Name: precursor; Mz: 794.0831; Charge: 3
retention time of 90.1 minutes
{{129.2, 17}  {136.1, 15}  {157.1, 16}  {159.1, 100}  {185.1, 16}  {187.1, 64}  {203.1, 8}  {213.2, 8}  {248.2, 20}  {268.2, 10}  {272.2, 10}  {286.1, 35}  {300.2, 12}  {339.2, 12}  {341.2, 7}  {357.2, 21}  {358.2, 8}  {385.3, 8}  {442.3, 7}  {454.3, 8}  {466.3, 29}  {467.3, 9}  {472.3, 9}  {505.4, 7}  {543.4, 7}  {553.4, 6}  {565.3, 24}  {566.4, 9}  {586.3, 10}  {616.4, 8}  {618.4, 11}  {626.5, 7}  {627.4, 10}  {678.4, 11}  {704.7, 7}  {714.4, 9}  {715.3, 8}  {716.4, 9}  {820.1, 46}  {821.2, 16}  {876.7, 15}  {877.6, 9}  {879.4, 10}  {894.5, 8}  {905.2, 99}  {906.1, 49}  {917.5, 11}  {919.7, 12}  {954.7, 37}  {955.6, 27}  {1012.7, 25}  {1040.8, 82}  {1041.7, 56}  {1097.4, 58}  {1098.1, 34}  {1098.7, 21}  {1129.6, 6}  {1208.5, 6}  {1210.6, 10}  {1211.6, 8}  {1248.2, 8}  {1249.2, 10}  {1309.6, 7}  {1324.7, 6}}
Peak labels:
m/z 129.2: y1-H2O
m/z 159.1: a2
m/z 187.1: b2
m/z 248.2: y2
m/z 272.2: a3
m/z 286.1: b6^2+
m/z 300.2: b3
m/z 339.2: b4-H2O
m/z 357.2: b4
m/z 454.3: b5-H2O
m/z 472.3: b5
m/z 505.4: y5
m/z 543.4: a6
m/z 553.4: b6-H2O
m/z 618.4: y6
m/z 704.7: y13^2+
m/z 716.4: y7-NH3
m/z 820.1: y15^2+
m/z 876.7: y16^2+
m/z 905.2: y17^2+
m/z 954.7: y18^2+
m/z 1040.8: y20^2+
m/z 1097.4: y21^2+
m/z 1309.6: y12
Likeliest peptide: SVLGDVGITEVFSDRADLSGITK with an M+1 precursor
Posterior probability: 40%

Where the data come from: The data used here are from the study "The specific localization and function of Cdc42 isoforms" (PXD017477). Sample: Homo sapiens. The sample: strain: HEK; material: cell lysate; extract: GFP-Trap immunoprecipitation, on-bead trypsin/LysC digest; time: 2 days after transfection. Proteolysis: trypsin. Recorded with HCD fragmentation (instrument: Orbitrap Fusion). Fragments were measured at unit resolution, so match them within 0.5 m/z.